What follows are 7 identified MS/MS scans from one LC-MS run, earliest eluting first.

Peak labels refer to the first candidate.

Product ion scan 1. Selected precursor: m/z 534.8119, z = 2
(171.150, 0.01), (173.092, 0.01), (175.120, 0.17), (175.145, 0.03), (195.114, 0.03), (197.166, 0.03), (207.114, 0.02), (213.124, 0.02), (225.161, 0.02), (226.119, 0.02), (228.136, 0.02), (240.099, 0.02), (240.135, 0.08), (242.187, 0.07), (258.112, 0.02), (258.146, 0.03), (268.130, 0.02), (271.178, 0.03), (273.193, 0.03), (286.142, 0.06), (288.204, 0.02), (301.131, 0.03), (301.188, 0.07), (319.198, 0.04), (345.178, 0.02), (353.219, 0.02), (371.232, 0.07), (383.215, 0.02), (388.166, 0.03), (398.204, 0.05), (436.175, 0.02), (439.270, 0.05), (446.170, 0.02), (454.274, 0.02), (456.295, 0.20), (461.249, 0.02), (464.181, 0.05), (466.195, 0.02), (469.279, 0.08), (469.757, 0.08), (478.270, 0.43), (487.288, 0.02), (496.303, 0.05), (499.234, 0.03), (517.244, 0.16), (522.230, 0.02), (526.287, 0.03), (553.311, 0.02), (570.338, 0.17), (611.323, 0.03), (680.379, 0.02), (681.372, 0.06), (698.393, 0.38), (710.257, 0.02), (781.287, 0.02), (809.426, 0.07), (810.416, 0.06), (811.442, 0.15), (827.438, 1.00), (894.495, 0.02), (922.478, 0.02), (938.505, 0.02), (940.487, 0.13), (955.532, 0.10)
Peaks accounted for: 827.44 [y(7)] | 478.27 [y(8)^2] | 698.39 [y(6)] | 456.30 [y(4)] | 570.34 [y(5)] | 175.12 [y(1)] | 955.53 [y(8)] | 469.76 [y(8)-NH3^2] | 240.14 [internal-KE-H2O] | 371.23 [b(3)] | 809.43 [y(7)-H2O] | 242.19 [b(2)] | 681.37 [y(6)-NH3] | 810.42 [y(7)-NH3] | 439.27 [y(4)-NH3] | 258.15 [internal-KE] | 271.18 [y(2)-NH3] | 353.22 [b(3)-H2O] | 553.31 [y(5)-NH3] | 938.51 [y(8)-NH3] | 225.16 [b(2)-NH3] | 894.50 [b(8)] | 288.20 [y(2)]
Sequence: IKEQNPALR
Assignment confidence: 99%
Modified residues: none; Monoisotopic mass: 1067.6087 Da; Precursor error: +0.5 ppm; Intensity explained: 68%; Bonds covered: 7 of 8; Protein match: Protein FAM209A (LOC101684637, M3Y4S4); Measured neutral mass: 1067.609 Da; Order not shown by the fragments: P6-A7

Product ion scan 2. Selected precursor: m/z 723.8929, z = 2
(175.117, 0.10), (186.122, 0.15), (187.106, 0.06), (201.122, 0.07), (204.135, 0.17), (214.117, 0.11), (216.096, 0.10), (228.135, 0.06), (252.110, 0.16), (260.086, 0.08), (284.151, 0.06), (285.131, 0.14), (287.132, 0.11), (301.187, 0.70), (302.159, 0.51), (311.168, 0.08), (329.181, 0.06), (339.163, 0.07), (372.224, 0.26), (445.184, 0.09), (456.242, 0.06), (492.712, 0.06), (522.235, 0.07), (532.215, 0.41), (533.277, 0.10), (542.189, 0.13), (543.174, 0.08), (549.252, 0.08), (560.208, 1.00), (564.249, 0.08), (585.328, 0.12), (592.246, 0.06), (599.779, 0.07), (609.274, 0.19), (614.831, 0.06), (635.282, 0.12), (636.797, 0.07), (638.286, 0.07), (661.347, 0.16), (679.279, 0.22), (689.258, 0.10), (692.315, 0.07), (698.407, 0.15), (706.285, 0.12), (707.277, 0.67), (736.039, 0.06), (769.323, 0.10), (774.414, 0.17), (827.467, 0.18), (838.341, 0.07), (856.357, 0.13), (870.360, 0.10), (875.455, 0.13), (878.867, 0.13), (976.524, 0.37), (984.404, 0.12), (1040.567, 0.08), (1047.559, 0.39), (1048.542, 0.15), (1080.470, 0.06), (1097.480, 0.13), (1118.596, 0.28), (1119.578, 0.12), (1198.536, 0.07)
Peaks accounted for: 301.19 [a(3)] | 1047.56 [y(9)] | 976.52 [y(8)] | 1118.60 [y(10)] | 774.41 [y(6)] | 661.35 [y(5)] | 287.13 [internal-SQA] | 175.12 [y(1)] | 533.28 [y(4)] | 311.17 [b(3)-H2O] | 201.12 [b(2)] | 614.83 [y(11)-H2O^2] | 329.18 [b(3)]
Sequence: LSQAATTIQATWR
Assignment confidence: 90%
Modified residues: none; Monoisotopic mass: 1445.7627 Da; Precursor error: +5.9 ppm; Intensity explained: 26%; Bonds covered: 8 of 12; Protein match: IQ domain-containing protein N (IQCN, A0A8U0S9D6); Measured neutral mass: 1445.771 Da; Order not shown by the fragments: L1-S2, A10-W12
Probably co-isolated: NHKEEMSQLTGQNSGDVNVEINVAPGK/4 at m/z 724.60, with 204.14 [y(2)] | 252.11 [b(2)] | 372.22 [y(4)] | 638.29 [b(5)] | 769.32 [b(6)] | 856.36 [b(7)] | 1040.57 [y(10)]

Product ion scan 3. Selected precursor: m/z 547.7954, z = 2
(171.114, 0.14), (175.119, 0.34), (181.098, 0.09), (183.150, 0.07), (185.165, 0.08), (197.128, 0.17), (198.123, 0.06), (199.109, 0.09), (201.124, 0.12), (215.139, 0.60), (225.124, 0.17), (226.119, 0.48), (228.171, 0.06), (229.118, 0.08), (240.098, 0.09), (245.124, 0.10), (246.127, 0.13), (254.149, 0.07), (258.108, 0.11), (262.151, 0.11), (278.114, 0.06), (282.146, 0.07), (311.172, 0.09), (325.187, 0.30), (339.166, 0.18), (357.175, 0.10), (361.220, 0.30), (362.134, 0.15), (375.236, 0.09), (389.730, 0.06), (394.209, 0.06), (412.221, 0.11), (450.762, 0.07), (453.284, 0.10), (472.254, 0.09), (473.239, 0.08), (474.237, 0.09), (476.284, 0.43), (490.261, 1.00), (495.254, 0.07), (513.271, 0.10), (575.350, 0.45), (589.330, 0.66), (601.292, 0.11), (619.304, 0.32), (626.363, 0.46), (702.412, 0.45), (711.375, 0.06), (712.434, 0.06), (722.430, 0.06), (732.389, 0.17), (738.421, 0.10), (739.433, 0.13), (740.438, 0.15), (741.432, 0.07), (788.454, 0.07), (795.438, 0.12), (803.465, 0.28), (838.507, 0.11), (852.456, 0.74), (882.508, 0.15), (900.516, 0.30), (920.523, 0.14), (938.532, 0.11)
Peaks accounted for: 852.46 [y(8)] | 215.14 [a(2)] | 575.35 [y(5)] | 476.28 [y(4)] | 175.12 [y(1)] | 619.30 [b(6)] | 339.17 [b(4)-H2O] | 225.12 [b(2)-H2O] | 795.44 [y(7)] | 601.29 [b(6)-H2O] | 738.42 [y(6)] | 357.18 [b(4)] | 375.24 [y(3)] | 282.15 [b(3)-H2O] | 278.11 [internal-GGY]
Sequence: ELGGYVTSLR
Assignment confidence: 98%
Modified residues: none; Monoisotopic mass: 1093.5768 Da; Precursor error: -0.5 ppm; Intensity explained: 32%; Bonds covered: 7 of 9; Measured neutral mass: 1093.576 Da; Order not shown by the fragments: E1-L2, S8-L9
Probably co-isolated: KVPQVSTPTLVEVSR/3 at m/z 547.32, with 228.17 [b(2)] | 262.15 [y(2)] | 361.22 [y(3)] | 453.28 [b(4)] | 490.26 [y(4)] | 589.33 [y(5)] | 702.41 [y(6)] | 803.47 [y(7)] | 900.52 [y(8)] | 938.53 [b(9)]

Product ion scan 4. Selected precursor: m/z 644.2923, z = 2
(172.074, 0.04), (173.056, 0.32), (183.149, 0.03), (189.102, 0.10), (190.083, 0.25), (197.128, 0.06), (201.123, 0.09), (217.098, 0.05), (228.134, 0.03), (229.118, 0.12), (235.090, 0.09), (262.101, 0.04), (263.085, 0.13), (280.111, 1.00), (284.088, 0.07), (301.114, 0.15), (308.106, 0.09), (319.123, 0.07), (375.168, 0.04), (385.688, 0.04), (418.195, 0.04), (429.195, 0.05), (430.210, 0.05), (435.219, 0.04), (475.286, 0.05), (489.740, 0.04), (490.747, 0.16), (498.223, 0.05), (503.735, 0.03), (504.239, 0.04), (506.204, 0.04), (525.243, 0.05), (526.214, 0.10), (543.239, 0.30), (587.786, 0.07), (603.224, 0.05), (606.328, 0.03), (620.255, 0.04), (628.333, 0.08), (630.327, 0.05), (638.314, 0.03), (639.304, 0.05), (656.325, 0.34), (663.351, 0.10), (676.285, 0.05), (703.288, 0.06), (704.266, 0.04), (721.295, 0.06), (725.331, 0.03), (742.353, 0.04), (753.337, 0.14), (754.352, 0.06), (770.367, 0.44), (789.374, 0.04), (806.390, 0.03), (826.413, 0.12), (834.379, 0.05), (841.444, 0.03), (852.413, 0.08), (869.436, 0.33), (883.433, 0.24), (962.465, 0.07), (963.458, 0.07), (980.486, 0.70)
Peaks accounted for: 280.11 [a(2)] | 980.49 [y(9)] | 883.43 [y(8)] | 490.75 [y(9)^2] | 826.41 [y(7)] | 663.35 [y(6)] | 308.11 [b(2)] | 963.46 [y(9)-NH3] | 475.29 [y(4)] | 506.20 [internal-PGYGM] | 375.17 [internal-PGYG] | 606.33 [y(5)]
Sequence: C(cam)FPGYGMNTLK
Assignment confidence: 90%
Modified residues: carbamidomethylation on C1; Monoisotopic mass: 1286.5788 Da; Precursor error: -6.8 ppm; Intensity explained: 36%; Bonds covered: 6 of 10; Measured neutral mass: 1286.570 Da; Order not shown by the fragments: C1-F2, N8-K11

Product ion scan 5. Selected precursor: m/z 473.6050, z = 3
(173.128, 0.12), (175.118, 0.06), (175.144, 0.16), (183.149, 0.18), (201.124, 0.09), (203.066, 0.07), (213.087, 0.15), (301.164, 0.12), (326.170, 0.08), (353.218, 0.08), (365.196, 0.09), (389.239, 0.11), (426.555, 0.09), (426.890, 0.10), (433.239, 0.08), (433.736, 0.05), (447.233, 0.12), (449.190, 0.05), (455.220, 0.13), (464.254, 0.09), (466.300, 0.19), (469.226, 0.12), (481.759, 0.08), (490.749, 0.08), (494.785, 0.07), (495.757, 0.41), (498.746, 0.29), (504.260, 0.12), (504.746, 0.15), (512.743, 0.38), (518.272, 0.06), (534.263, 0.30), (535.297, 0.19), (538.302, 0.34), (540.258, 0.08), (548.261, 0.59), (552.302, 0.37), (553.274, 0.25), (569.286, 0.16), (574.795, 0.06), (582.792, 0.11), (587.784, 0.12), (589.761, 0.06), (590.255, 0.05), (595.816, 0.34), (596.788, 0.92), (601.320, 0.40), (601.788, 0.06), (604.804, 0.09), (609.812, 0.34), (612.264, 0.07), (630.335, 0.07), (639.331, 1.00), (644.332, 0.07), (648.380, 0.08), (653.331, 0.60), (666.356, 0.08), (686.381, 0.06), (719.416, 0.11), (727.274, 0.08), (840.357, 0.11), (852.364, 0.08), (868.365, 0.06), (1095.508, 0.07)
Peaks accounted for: 601.32 [y(5)] | 535.30 [b(5)] | 504.26 [y(4)] | 447.23 [b(4)-NH3] | 301.16 [y(5)^2] | 389.24 [y(3)] | 719.42 [b(7)] | 365.20 [b(3)] | 464.25 [b(4)] | 648.38 [b(6)] | 518.27 [b(5)-NH3]
Sequence: LNHVAIAVPDLEK
Assignment confidence: 90%
Modified residues: none; Monoisotopic mass: 1417.7929 Da; Precursor error: +0.2 ppm; Intensity explained: 13%; Bonds covered: 8 of 12; Measured neutral mass: 1417.793 Da; Order not shown by the fragments: L1-H3, L11-K13

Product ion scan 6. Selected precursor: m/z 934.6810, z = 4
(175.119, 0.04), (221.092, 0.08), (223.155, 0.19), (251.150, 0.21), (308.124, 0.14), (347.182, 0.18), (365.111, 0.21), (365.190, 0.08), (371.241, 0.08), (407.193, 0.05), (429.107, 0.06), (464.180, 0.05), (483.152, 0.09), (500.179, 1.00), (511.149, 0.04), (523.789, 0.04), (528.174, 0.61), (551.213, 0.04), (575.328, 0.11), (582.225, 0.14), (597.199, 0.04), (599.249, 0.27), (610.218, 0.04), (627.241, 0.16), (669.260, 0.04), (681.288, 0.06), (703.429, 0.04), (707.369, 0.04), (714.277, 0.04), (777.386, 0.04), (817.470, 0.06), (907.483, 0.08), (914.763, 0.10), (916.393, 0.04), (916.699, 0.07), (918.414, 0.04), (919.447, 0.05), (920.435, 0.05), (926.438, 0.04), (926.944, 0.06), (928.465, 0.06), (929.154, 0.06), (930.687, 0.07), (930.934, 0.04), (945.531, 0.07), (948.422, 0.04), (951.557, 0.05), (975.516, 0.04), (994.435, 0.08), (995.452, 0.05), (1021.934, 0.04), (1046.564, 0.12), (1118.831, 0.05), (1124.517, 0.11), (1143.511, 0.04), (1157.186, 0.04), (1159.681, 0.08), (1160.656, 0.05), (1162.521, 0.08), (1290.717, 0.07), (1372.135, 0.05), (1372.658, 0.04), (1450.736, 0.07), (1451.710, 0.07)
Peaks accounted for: 251.15 [b(2)] | 223.16 [a(2)] | 347.18 [b(3)-H2O] | 1046.56 [y(9)] | 575.33 [y(5)] | 1124.52 [y(28)^3] | 914.76 [y(22)^3] | 994.44 [b(9)] | 371.24 [y(3)] | 1159.68 [y(10)] | 1162.52 [y(29)^3] | 365.19 [b(3)] | 945.53 [y(8)] | 1450.74 [y(12)] | 1290.72 [y(11)] | 681.29 [b(17)^3] | 817.47 [y(7)] | 919.45 [y(15)-NH3^2] | 523.79 [y(9)^2] | 175.12 [y(1)] | 1143.51 [b(19)^2] | 703.43 [y(6)]
Sequence: HLNPVC(cam)GTDHRTYSNEC(cam)MLC(cam)MLTQNKGFPVR
Assignment confidence: 90%
Modified residues: carbamidomethylation on C6, carbamidomethylation on C17 and carbamidomethylation on C20; Monoisotopic mass: 3734.6997 Da; Precursor error: -1.3 ppm; Intensity explained: 31%; Bonds covered: 14 of 30; Measured neutral mass: 3734.695 Da; Order not shown by the fragments: H1-L2, P4-D9, H10-C17, M18-L19, G27-F28, P29-V30

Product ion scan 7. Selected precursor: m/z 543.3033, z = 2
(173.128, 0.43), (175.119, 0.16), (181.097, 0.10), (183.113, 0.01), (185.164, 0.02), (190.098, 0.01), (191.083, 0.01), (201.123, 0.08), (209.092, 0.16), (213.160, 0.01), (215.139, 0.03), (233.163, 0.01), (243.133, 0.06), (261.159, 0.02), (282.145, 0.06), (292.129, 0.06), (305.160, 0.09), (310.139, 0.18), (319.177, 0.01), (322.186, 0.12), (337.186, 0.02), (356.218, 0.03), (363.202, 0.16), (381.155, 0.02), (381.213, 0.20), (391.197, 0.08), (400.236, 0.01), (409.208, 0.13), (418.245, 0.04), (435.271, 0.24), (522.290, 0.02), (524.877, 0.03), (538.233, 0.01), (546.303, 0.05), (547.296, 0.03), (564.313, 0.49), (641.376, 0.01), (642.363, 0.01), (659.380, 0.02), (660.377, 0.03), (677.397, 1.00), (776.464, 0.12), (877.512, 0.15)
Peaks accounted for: 677.40 [y(5)] | 564.31 [y(4)] | 173.13 [internal-TV-CO] | 435.27 [y(3)] | 381.21 [a(4)] | 310.14 [b(3)] | 175.12 [y(1)] | 209.09 [b(2)] | 877.51 [y(7)] | 409.21 [b(4)] | 322.19 [y(2)] | 776.46 [y(6)] | 181.10 [a(2)] | 305.16 [y(2)-NH3] | 391.20 [b(4)-H2O] | 201.12 [internal-TV] | 243.13 [internal-LE] | 282.15 [a(3)] | 292.13 [b(3)-H2O] | 546.30 [y(4)-H2O] | 418.25 [y(3)-NH3] | 215.14 [internal-LE-CO] | 356.22 [internal-LEL] | 660.38 [y(5)-NH3] | 522.29 [b(5)] | 185.16 [internal-VL-CO] | 261.16 [internal-LF] | 659.38 [y(5)-H2O] | 191.08 [b(2)-H2O] | 213.16 [internal-VL] | 233.16 [internal-LF-CO] | 183.11 [internal-TV-H2O]
Sequence: (pyro)-QPTVLELFR
Assignment confidence: 99%
Modified residues: cyclisation to pyroglutamate on the N-terminus; Monoisotopic mass: 1084.5917 Da; Precursor error: +0.3 ppm; Intensity explained: 93%; Bonds covered: 7 of 8; Measured neutral mass: 1084.592 Da; Order not shown by the fragments: Q1-P2

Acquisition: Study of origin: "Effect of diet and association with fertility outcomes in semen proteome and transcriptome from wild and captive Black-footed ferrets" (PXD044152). Source organism: Mustela nigripes. Semen from wild and captive black-footed ferrets kept on different diets (wild prairie dog diet, control horsemeat diet, vitamin E supplemented diet, carcass diet) was profiled by proteomics and transcriptomics to explore links between diet, captivity and fertility. For proteomics, semen from animals of the same diet group was pooled because protein amounts were small. Experimental condition: material: semen (pooled by diet group); method: C18 nanoLC 60 min, Orbitrap Exploris 480, data-dependent acquisition. The protein sample was treated with trypsin for digestion.